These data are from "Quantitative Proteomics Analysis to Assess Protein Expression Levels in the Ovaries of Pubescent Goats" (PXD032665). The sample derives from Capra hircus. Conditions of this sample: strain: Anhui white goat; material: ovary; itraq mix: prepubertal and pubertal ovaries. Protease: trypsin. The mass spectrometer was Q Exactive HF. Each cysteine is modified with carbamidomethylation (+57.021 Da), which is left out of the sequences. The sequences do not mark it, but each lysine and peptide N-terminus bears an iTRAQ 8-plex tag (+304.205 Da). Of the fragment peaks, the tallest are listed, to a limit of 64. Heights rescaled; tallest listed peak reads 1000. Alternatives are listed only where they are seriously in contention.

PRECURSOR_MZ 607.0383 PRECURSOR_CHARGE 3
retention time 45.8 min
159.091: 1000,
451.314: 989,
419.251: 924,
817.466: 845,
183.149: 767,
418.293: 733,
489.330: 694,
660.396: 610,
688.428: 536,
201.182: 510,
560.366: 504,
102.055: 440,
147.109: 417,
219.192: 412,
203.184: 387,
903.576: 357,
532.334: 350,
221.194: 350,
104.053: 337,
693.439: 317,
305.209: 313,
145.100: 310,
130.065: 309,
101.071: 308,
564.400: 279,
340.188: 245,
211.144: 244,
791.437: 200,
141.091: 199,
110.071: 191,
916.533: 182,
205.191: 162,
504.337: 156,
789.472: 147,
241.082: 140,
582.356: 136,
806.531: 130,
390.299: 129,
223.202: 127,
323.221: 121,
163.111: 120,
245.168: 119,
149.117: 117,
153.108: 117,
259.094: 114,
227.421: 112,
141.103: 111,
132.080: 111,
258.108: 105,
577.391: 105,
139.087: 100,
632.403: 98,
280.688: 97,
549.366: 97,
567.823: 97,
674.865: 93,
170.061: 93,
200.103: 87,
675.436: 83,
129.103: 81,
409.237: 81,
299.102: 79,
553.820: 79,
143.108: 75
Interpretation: IAAQEVPIEIK (near certain)
Modifications: only the fixed ones
Elemental formula: C69[13C]14H143N19[15N]2O23
Theoretical neutral mass: 1818.1076 Da
Precursor mass error: -8.0 ppm
Backbone bonds with an ion: 9 of 10
Taxon: Capra hircus
Neutral mass: 1818.093 Da
Residues the ladder does not order: P7-I8
Ion assignments:
y1 451.314
y2 564.400
y3 693.439
y5 903.576
b1 418.293
b2 489.330
b3 560.366
b4 688.428
b5 817.466
b6 916.533
a1 390.299
a5 789.472
imm(Q) 101.071
imm(E) 102.055
intact tag 305.209